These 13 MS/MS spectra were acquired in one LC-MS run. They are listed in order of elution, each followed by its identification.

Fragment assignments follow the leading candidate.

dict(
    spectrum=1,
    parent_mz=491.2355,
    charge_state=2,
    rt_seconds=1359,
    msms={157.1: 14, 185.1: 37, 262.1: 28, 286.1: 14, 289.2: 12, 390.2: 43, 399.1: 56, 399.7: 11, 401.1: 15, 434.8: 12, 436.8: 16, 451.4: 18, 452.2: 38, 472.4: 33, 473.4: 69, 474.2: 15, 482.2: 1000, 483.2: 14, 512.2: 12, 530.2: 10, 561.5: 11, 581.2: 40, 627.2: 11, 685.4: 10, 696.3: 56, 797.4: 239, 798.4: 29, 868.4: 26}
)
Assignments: 289.2 (y2 +NR), 452.2 (y3 +Y), 581.2 (y4 +E), 696.3 (y5 +D), 797.4 (y6 +T), 399.1 (y6++), 868.4 (y7 +A), 185.1 (b2 +LA), 530.2 (b5 +TDE), 390.2 (y6-H2O++), 512.2 (b5-H2O), 482.2 (p-H2O++), 798.4 (y6 isotope)
Putative peptide: LATDEYNR
Confidence in the match: very high
Formula: C41H64N12O16; Error: +0.1 ppm; Cleavages seen: 6 of 7

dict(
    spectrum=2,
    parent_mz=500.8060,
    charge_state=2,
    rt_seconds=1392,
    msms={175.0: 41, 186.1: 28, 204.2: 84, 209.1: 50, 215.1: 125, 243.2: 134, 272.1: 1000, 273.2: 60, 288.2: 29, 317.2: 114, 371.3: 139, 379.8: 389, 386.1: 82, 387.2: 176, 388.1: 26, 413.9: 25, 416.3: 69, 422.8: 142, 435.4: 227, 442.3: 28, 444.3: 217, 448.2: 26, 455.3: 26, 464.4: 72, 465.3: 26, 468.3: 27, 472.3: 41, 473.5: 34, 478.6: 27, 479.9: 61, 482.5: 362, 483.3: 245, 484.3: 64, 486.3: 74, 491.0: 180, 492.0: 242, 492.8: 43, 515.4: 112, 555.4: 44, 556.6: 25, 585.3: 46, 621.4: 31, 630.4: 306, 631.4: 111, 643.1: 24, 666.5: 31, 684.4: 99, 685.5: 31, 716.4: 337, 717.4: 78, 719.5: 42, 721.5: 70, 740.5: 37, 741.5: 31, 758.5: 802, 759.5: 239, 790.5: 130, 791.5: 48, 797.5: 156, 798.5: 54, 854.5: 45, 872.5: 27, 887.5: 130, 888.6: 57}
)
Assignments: 204.2 (y2 +GK), 317.2 (y3 +I), 416.3 (y4 +V), 515.4 (y5 +V), 630.4 (y6 +D), 758.5 (y7 +K), 379.8 (y7++), 887.5 (y8 +E), 444.3 (y8++), 243.2 (b2 +IE), 371.3 (b3 +K), 486.3 (b4 +D), 585.3 (b5 +V), 684.4 (b6 +V), 797.5 (b7 +I), 854.5 (b8 +G), 186.1 (y2-H2O), 740.5 (y7-H2O), 435.4 (y8-H2O++), 468.3 (b4-H2O), 666.5 (b6-H2O), 215.1 (a2), 492.0 (p-H2O++), 631.4 (y6 isotope), 685.5 (b6 isotope), 759.5 (y7 isotope), 798.5 (b7 isotope), 888.6 (y8 isotope)
Putative peptide: IEKDVVIGK
Confidence in the match: very high
Formula: C45H81N11O14; Error: +1.0 ppm; Cleavages seen: 8 of 8

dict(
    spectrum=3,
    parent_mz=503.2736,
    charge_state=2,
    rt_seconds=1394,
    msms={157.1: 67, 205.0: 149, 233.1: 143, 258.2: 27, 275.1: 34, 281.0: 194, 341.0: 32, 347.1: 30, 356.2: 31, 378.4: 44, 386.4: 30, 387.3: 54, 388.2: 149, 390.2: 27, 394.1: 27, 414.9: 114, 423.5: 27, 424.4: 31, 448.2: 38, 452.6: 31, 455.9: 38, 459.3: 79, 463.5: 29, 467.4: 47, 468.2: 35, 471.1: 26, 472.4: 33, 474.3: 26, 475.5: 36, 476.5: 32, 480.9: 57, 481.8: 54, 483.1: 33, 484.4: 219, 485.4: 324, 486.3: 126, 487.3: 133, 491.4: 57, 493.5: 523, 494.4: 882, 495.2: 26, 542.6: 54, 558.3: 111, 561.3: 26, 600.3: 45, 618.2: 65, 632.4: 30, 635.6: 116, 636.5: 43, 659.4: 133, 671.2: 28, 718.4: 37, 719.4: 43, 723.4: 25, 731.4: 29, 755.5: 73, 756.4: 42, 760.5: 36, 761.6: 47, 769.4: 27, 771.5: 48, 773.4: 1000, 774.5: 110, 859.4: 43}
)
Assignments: 275.1 (y2 +QK), 388.2 (y3 +I), 487.3 (y4 +V), 558.3 (y5 +A), 659.4 (y6 +T), 773.4 (y7 +N), 233.1 (b2 +TM), 347.1 (b3 +N), 448.2 (b4 +T), 618.2 (b6 +AV), 731.4 (b7 +I), 859.4 (b8 +Q), 258.2 (y2-NH3), 755.5 (y7-H2O), 600.3 (b6-H2O), 205.0 (a2), 494.4 (p-H2O++), 774.5 (y7 isotope)
Putative peptide: TMNTAVIQK
Confidence in the match: very high
Formula: C42H76N12O14S; Error: +0.2 ppm; Cleavages seen: 7 of 8

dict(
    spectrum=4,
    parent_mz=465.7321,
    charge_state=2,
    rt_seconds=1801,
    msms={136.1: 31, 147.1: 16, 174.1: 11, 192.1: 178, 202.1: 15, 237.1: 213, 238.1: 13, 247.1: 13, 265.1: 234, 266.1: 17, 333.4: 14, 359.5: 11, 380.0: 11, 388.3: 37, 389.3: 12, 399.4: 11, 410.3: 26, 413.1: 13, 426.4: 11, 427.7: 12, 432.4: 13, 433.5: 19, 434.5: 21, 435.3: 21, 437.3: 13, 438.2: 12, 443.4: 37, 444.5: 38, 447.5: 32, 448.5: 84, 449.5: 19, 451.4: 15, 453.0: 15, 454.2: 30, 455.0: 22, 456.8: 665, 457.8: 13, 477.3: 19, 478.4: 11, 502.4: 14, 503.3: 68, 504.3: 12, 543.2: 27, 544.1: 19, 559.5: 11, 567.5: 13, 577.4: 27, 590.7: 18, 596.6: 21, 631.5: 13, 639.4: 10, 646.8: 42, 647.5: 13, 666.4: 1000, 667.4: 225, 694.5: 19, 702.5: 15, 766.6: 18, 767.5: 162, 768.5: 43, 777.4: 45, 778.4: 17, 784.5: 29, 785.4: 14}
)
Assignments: 388.3 (y3 +LQK), 666.4 (y5 +DY), 767.5 (y6 +T), 265.1 (b2 +YT), 543.2 (b4 +DY), 784.5 (b6 +LQ), 237.1 (a2), 456.8 (p-H2O++), 389.3 (y3 isotope), 667.4 (y5 isotope), 768.5 (y6 isotope), 785.4 (b6 isotope)
Putative peptide: YTDYLQK
Confidence in the match: high
Formula: C43H63N9O14; Error: +0.2 ppm; Cleavages seen: 4 of 6

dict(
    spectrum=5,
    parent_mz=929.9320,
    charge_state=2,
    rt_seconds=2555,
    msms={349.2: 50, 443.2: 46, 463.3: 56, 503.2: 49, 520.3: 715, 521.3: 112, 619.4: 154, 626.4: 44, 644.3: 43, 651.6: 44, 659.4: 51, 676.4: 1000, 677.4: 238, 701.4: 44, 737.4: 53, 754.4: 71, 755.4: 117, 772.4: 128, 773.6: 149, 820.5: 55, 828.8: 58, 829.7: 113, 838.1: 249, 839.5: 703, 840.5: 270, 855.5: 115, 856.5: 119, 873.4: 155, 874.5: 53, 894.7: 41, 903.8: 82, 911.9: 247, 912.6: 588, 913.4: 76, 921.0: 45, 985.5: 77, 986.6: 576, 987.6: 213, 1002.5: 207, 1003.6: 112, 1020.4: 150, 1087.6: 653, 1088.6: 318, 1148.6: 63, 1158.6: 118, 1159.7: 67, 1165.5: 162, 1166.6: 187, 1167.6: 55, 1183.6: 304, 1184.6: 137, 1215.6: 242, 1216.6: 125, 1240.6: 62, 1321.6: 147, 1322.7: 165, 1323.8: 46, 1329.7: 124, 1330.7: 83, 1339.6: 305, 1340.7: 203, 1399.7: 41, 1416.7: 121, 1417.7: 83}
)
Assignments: 349.2 (y3 +SSR), 463.3 (y4 +N), 520.3 (y5 +G), 619.4 (y6 +V), 676.4 (y7 +G), 839.5 (y8 +Y), 986.6 (y9 +F), 1087.6 (y10 +T), 1158.6 (y11 +A), 1215.6 (y12 +G), 1329.7 (y13 +N), 1416.7 (y14 +S), 773.6 (y15++ +E), 838.1 (y16++ +E), 894.7 (y17++ +I), 443.2 (b4), 644.3 (b6 +SN), 701.4 (b7 +G), 772.4 (b8 +A), 873.4 (b9 +T), 1020.4 (b10 +F), 1183.6 (b11 +Y), 1240.6 (b12 +G), 1339.6 (b13 +V), 503.2 (y5-NH3), 659.4 (y7-NH3), 1399.7 (y14-NH3), 626.4 (b6-H2O), 754.4 (b8-H2O), 755.4 (b8-NH3), 855.5 (b9-H2O), 856.5 (b9-NH3), 1002.5 (b10-H2O), 1165.5 (b11-H2O), 1166.6 (b11-NH3), 1321.6 (b13-H2O), 1322.7 (b13-NH3), 921.0 (p-H2O++), 521.3 (y5 isotope), 677.4 (y7 isotope), 840.5 (y8 isotope), 874.5 (b9 isotope), 987.6 (y9 isotope), 1003.6 (b10-H2O isotope), 1088.6 (y10 isotope), 1159.7 (y11 isotope), 1167.6 (b11-NH3 isotope), 1184.6 (b11 isotope), 1216.6 (y12 isotope), 1323.8 (b13-NH3 isotope), 1330.7 (y13 isotope), 1340.7 (b13 isotope), 1417.7 (y14 isotope)
Putative peptide: AIEESNGATFYGVGNSSR
Confidence in the match: very high
Formula: C78H119N23O30; Error: +0.1 ppm; Cleavages seen: 15 of 17

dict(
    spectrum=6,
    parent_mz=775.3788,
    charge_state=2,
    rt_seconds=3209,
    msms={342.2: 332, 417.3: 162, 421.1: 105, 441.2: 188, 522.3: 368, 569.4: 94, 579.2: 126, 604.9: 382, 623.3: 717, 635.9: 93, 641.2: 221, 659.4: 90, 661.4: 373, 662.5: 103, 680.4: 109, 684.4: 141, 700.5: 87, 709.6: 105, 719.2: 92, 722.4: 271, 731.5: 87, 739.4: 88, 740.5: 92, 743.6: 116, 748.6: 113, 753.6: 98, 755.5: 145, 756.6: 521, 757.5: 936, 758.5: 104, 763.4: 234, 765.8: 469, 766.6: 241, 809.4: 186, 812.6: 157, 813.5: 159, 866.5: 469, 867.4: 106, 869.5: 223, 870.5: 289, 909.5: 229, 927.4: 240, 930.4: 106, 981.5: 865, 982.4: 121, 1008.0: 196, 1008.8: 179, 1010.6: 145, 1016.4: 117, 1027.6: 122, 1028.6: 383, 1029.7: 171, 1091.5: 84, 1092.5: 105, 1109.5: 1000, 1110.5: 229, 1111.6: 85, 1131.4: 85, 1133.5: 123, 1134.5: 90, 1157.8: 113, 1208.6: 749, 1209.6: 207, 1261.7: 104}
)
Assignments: 421.1 (y3 +MDR), 522.3 (y4 +T), 623.3 (y5 +T), 722.4 (y6 +V), 809.4 (y7 +S), 866.5 (y8 +G), 981.5 (y9 +D), 1109.5 (y10 +Q), 1208.6 (y11 +V), 604.9 (y11++), 661.4 (y12++ +I), 342.2 (b3 +DLI), 441.2 (b4 +V), 569.4 (b5 +Q), 684.4 (b6 +D), 927.4 (b9 +GSV), 1028.6 (b10 +T), 1091.5 (y10-H2O), 1092.5 (y10-NH3), 909.5 (b9-H2O), 1010.6 (b10-H2O), 867.4 (y8 isotope), 982.4 (y9 isotope), 1029.7 (b10 isotope), 1110.5 (y10 isotope), 1209.6 (y11 isotope)
Putative peptide: DLIVQDGSVTTMDR
Confidence in the match: very high
Formula: C63H108N18O25S; Error: -1.5 ppm; Cleavages seen: 10 of 13

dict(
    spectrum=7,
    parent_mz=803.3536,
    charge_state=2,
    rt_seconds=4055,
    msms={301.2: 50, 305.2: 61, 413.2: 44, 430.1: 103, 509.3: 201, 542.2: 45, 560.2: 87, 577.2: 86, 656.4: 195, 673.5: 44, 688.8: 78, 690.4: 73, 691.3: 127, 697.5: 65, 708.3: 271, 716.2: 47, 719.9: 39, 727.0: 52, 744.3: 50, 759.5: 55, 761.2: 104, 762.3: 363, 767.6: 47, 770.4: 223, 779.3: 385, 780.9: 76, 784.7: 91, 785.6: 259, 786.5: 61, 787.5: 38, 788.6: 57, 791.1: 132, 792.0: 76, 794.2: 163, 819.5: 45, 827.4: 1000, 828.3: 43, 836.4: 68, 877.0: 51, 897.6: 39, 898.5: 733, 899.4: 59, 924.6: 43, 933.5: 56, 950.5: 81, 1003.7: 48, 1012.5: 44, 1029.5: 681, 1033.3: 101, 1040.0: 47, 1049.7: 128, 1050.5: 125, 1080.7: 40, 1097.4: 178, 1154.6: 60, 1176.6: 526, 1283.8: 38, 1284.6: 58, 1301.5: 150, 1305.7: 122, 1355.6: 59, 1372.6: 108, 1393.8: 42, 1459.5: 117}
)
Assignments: 305.2 (y3 +ASK), 509.3 (y5 +GF), 656.4 (y6 +F), 770.4 (y7 +N), 827.4 (y8 +G), 898.5 (y9 +A), 1029.5 (y10 +M), 1176.6 (y11 +F), 1305.7 (y12 +E), 688.8 (y13++ +A), 301.2 (b3 +DNA), 430.1 (b4 +E), 577.2 (b5 +F), 708.3 (b6 +M), 779.3 (b7 +A), 836.4 (b8 +G), 950.5 (b9 +N), 1097.4 (b10 +F), 1301.5 (b12 +GF), 1372.6 (b13 +A), 1459.5 (b14 +S), 1012.5 (y10-NH3), 413.2 (b4-NH3), 560.2 (b5-NH3), 690.4 (b6-H2O), 691.3 (b6-NH3), 762.3 (b7-NH3), 1284.6 (b12-NH3), 1355.6 (b13-NH3), 794.2 (p-H2O++), 828.3 (y8 isotope), 899.4 (y9 isotope)
Putative peptide: DNAEFMAGNFGFASK
Confidence in the match: very high
Formula: C71H100N18O23S; Error: -0.2 ppm; Cleavages seen: 12 of 14

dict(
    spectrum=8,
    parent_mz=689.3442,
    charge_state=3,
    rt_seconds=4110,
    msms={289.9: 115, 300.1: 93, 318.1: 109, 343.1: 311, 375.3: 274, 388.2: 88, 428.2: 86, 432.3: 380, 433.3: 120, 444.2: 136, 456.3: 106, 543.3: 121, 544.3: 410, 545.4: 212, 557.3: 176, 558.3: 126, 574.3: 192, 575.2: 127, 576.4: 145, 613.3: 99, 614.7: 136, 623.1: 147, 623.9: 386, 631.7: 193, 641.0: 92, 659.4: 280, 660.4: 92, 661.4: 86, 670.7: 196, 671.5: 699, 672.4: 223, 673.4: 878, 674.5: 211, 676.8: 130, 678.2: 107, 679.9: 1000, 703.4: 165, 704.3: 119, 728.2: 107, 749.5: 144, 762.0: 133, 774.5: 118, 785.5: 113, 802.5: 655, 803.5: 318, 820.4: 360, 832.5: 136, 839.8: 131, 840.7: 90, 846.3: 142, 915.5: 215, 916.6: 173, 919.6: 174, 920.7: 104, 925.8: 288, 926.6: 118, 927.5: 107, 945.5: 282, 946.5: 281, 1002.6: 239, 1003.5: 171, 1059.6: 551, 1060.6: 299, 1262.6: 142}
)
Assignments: 388.2 (y3 +NVR), 544.3 (y5 +GV), 673.4 (y6 +E), 1002.6 (y9 +ESI), 623.9 (y11++ +PF), 659.4 (y12++ +A), 678.2 (b6), 749.5 (b7 +A), 820.4 (b8 +A), 641.0 (b12++), 762.0 (b14++ +IE), 839.8 (b16++ +GV), 444.2 (b4-H2O), 802.5 (b8-H2O or y15++), 674.5 (y6 isotope), 1003.5 (y9 isotope)
Putative peptide: ISNFTDAAPFESIEGVNVR
Confidence in the match: very high
Formula: C91H140N24O31; Error: -0.4 ppm; Cleavages seen: 8 of 18

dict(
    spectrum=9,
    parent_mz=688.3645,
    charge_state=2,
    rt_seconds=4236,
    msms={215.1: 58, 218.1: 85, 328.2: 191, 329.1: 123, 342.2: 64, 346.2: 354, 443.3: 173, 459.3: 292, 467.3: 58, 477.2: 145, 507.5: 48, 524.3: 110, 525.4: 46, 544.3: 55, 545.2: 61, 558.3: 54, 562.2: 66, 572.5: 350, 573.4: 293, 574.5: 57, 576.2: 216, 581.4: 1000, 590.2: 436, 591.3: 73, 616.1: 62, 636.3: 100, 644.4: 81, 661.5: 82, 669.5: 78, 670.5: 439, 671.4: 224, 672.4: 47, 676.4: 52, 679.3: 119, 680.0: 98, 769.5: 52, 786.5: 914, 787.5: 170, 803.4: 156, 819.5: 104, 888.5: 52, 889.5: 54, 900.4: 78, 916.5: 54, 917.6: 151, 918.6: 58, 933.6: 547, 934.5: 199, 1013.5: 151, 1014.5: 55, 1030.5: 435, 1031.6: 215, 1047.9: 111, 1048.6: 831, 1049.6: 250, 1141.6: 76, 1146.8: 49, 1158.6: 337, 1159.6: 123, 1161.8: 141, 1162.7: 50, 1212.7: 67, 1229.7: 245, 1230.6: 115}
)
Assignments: 218.1 (y2 +AK), 346.2 (y3 +Q), 459.3 (y4 +I), 573.4 (y5 +N), 786.5 (y7 +VN), 933.6 (y8 +F), 467.3 (y8++), 1048.6 (y9 +D), 1161.8 (y10 +I), 581.4 (y10++), 215.1 (b2 +DV), 328.2 (b3 +I), 443.3 (b4 +D), 590.2 (b5 +F), 803.4 (b7 +VN), 917.6 (b8 +N), 1030.5 (b9 +I), 1158.6 (b10 +Q), 1229.7 (b11 +A), 769.5 (y7-NH3), 916.5 (y8-NH3), 900.4 (b8-NH3), 1013.5 (b9-NH3), 1141.6 (b10-NH3), 1212.7 (b11-NH3), 889.5 (a8), 572.5 (y10-H2O++ or b5-H2O), 679.3 (p-H2O++), 574.5 (y5 isotope), 591.3 (b5 isotope), 787.5 (y7 isotope), 918.6 (b8 isotope), 934.5 (y8 isotope), 1014.5 (b9-NH3 isotope), 1049.6 (y9 isotope), 1159.6 (b10 isotope), 1162.7 (y10 isotope), 1230.6 (b11 isotope)
Putative peptide: DVIDFVNNIQAK
Confidence in the match: very high
Formula: C61H98N16O20; Error: +0.1 ppm; Cleavages seen: 9 of 11

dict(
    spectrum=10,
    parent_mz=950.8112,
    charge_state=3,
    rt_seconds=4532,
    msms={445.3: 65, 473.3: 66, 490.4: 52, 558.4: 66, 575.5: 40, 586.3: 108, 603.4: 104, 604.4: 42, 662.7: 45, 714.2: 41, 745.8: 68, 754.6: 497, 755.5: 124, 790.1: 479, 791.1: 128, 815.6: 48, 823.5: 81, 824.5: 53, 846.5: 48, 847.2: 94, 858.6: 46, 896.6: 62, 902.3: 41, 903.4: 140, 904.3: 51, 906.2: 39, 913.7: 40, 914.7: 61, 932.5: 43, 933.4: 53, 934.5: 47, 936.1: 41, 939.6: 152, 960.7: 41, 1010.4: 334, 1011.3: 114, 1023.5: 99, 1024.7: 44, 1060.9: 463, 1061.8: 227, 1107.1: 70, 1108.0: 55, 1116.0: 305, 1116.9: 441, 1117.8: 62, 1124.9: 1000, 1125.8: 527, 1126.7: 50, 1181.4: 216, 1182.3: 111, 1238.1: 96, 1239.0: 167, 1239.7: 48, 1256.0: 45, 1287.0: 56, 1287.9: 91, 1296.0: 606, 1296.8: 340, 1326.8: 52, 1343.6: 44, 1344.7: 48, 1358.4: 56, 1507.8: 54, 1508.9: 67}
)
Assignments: 823.5 (y7), 1023.5 (y9 +AE), 1507.8 (y13), 754.6 (y13++), 790.1 (y14++ +A), 846.5 (y15++ +L), 960.7 (y17++ +DL), 1010.4 (y18++ +V), 1060.9 (y19++ +T), 1124.9 (y20++ +Q), 1181.4 (y21++ +I), 1238.1 (y22++ +N), 1296.0 (y23++ +D), 490.4 (b4), 603.4 (b5 +I), 473.3 (b4-NH3), 586.3 (b5-NH3), 903.4 (y16++ or a8), 604.4 (b5 isotope), 824.5 (y7 isotope), 1024.7 (y9 isotope)
Putative peptide: FLDNIQTVDLLAPSHYAEPEYTSVK
Confidence in the match: very high
Formula: C130H196N30O42; Error: -0.2 ppm; Cleavages seen: 12 of 24

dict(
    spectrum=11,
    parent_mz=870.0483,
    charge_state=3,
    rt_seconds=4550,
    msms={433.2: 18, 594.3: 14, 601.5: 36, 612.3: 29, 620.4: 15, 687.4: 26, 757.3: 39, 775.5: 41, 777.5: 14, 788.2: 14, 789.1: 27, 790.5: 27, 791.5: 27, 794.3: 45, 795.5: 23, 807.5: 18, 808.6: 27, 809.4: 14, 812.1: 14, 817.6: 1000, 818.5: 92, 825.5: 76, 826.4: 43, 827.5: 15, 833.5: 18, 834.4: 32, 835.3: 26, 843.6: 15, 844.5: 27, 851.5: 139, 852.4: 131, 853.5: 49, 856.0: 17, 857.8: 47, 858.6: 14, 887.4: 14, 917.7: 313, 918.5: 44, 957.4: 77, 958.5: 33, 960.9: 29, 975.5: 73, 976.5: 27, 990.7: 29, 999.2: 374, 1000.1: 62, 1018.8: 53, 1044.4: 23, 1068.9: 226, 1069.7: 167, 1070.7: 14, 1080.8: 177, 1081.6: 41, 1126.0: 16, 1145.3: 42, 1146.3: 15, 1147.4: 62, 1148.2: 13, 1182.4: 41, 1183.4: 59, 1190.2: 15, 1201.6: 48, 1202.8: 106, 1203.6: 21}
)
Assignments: 1201.6 (y10), 687.4 (y12++ +GD), 817.6 (y14++ +PY), 917.7 (y16++ +SI), 999.2 (y17++ +Y), 1080.8 (y18++ +Y), 1202.8 (y20++ +DE), 851.5 (y21+++ +F), 612.3 (b5), 975.5 (b8 +YSI), 757.3 (b6-H2O), 957.4 (b8-H2O), 958.5 (b8-H2O isotope), 976.5 (b8 isotope)
Putative peptide: GFDEYYSIPYGDPTAEFGHWEK
Confidence in the match: high
Formula: C123H158N26O38; Error: +0.0 ppm; Cleavages seen: 8 of 21

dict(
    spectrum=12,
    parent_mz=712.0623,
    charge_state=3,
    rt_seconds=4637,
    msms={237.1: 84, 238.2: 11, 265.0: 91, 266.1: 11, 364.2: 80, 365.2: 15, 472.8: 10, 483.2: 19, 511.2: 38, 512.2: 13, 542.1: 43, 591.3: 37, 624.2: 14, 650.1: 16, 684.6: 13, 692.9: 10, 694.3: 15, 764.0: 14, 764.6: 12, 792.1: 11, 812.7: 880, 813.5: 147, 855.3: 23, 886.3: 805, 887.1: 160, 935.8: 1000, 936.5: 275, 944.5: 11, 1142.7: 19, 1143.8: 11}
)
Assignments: 1142.7 (y10), 812.7 (y14++), 542.1 (y14+++), 886.3 (y15++ +F), 935.8 (y16++ +V), 265.0 (b2 +TY), 364.2 (b3 +V), 511.2 (b4 +F), 237.1 (a2), 365.2 (b3 isotope), 512.2 (b4 isotope), 1143.8 (y10 isotope)
Putative peptide: TYVFPDLRPTPELAFLVR
Confidence in the match: high
Formula: C102H156N24O26; Error: +1.3 ppm; Cleavages seen: 4 of 17

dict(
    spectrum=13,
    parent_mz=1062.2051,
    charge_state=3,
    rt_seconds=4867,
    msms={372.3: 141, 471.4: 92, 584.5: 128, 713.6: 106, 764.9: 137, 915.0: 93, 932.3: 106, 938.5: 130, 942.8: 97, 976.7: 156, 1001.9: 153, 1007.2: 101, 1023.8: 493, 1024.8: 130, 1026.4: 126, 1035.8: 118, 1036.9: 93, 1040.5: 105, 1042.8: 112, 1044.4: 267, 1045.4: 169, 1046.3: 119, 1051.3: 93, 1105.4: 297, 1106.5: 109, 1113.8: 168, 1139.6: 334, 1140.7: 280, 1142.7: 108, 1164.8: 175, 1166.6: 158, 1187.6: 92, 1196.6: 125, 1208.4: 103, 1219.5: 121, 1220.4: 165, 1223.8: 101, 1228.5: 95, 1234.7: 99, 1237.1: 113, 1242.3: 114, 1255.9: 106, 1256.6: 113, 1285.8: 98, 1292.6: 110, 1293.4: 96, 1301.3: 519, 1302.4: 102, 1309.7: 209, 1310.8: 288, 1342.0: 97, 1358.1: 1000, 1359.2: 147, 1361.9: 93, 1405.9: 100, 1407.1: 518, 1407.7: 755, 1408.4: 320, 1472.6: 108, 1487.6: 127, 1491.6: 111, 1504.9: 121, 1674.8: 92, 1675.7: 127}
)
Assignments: 372.3 (y4), 471.4 (y5 +V), 584.5 (y6 +I), 713.6 (y7 +E), 1113.8 (y11), 1023.8 (y19++), 1105.4 (y20++ +Y), 1219.5 (y22++ +DL), 976.7 (b9), 1139.6 (b10 +Y), 1196.6 (b11 +G), 1309.7 (b12 +I), 1237.1 (b22++), 1358.1 (b24++ +EI), 1407.1 (b25++ +V), 1491.6 (b27++ +PA), 938.5 (y17++ or y9-NH3), 1140.7 (b10 isotope)
Putative peptide: GVMAILYDLYGIEEEDFISAELEIVPAGK
Confidence in the match: high
Formula: C146H226N30O47S; Error: -0.1 ppm; Cleavages seen: 11 of 28

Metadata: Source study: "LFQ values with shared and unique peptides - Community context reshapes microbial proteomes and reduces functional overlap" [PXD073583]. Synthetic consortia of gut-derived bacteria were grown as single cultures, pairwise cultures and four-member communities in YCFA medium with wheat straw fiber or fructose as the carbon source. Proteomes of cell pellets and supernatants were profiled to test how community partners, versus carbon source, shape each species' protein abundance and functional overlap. Cell pellets sonicated, proteins separated by SDS-PAGE with in-gel digestion, or S-Trap plus basic pH reversed-phase fractionation for pairwise pellets; supernatants enriched with StrataClean beads then gel. C18 nanoLC, CID data-dependent MS/MS on LTQ Orbitrap, Velos Pro or Elite. Sample details: medium: YCFA medium. Proteins were digested with trypsin. Fragmentation = CID. Fragment masses are of low resolution, good to about 0.5 m/z.